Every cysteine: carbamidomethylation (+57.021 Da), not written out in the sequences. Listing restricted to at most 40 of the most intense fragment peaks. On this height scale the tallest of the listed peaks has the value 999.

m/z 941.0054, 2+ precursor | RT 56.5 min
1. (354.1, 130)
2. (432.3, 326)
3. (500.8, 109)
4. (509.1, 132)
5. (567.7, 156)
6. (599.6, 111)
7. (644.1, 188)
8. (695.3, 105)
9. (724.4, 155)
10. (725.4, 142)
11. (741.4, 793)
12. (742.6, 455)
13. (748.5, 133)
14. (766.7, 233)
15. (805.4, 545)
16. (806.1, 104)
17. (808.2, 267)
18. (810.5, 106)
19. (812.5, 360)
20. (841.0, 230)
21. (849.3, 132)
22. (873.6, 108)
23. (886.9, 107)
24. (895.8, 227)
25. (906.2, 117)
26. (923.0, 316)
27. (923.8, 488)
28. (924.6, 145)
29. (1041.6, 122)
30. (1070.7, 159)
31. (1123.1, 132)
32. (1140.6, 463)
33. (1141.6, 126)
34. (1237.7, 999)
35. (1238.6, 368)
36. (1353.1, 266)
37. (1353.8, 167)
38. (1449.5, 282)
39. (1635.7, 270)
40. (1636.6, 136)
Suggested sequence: TAVWADPVTGAAPLVWAR
Estimated probability: 0.99
Elemental formula: C88H133N23O23; Explained intensity: 48%; Cleavages seen: 6 of 17; Measured neutral mass: 1879.996 Da; Order taken from the database: T1-V3, W4-D6, P7-V8, T9-A11, A12-V15, A17-R18
Marked peaks: 432.3 y3 | 644.1 b6 or y5 | 724.4 y6-17 or b7-17 | 741.4 b7 or y6 | 805.4 y15(2+) | 812.5 y7 | 1041.6 y10 | 1140.6 y11 or b12 | 1237.7 y12 | 1238.6 y12 13C | 1635.7 b16 | 1636.6 b16 13C

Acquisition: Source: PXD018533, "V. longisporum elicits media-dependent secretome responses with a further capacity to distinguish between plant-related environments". Biological source: Verticillium longisporum. The sample: strain: Vl43; material: culture supernatant (exoproteome); medium: simulated xylem medium; time: 4 days in test medium after 4 days pre-culture. Proteolysis was carried out with trypsin. The fragmentation method was CID, and the measurements were made on LTQ Orbitrap Velos. Low-resolution MS/MS; allow 0.5 m/z on fragment masses.